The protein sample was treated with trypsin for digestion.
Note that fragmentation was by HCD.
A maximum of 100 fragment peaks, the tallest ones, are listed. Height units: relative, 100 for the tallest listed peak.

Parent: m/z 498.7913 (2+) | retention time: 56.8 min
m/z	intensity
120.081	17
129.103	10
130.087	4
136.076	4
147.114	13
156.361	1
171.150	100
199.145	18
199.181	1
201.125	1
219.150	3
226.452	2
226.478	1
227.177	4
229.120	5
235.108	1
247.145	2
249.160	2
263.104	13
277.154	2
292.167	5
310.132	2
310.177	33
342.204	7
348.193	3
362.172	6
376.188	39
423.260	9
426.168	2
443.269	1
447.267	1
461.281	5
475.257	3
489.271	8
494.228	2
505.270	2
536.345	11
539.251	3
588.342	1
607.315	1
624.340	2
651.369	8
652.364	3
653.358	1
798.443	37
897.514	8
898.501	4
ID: VVFDLLYK 99%
Molecular formula: C50H77N9O12; Theoretical neutral mass: 995.5692 Da; Error: -1.1 ppm; Explained intensity: 91%; Bond coverage: 7 of 7; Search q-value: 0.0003; Measured neutral mass: 995.568 Da; Order not fixed by the main ion series: none
Explained peaks: a2 (171.150), internal-FDL (376.188), y6 (798.443), y2 (310.177), b2 (199.145), imm(F) (120.081), y1 (147.114), internal-FD (263.104), y4 (536.345), y1-H2O (129.103), y3 (423.260), internal-FDLL (489.271), y5 (651.369), y7 (897.514), internal-DLL (342.204), internal-VFD (362.172), internal-DL (229.120), y2-H2O (292.167), imm(Y) (136.076), internal-LL (227.177), y1-NH3 (130.087), internal-VFDL (475.257), internal-VF-CO (219.150), internal-LY-CO (249.160), internal-DLLY (505.270), internal-LY (277.154), internal-VF (247.145), internal-LL-CO (199.181), internal-DL-CO (201.125), internal-FD-CO (235.108)